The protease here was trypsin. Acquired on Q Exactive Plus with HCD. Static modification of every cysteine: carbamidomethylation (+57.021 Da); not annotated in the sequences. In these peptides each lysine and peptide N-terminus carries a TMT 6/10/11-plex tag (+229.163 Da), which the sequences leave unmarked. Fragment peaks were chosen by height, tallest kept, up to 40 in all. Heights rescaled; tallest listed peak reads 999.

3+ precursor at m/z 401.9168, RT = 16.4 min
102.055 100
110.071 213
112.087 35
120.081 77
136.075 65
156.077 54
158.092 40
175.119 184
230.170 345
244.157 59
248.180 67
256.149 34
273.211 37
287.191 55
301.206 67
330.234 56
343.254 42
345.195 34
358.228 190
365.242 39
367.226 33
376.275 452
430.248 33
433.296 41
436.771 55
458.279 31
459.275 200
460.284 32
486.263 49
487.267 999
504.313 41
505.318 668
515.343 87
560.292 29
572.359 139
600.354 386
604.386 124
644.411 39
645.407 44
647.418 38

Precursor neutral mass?
Take the m/z, subtract 1.00728, multiply what remains by 3, and you get 1202.729 Da.

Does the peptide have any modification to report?
No modifications to list.

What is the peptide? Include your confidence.
GAEIVEK
Confidence in the match: firm
Runners-up: none found

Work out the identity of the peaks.
immonium E 102.06, intact tag 230.17, y2-H2O^2 244.16, b1 287.19, a2 330.23, b2 358.23, y1 376.28, y6^2 459.28, b3 487.27, y2 505.32, a4 572.36, b4 600.35, y3 604.39

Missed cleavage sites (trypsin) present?
Missed cleavages: none.

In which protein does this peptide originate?
LPS responsive beige-like anchor protein (LRBA, A0A8V0XM98), residues 1027 to 1033.

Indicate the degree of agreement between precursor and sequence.
Error +0.8 ppm vs. calculated m/z 401.9165.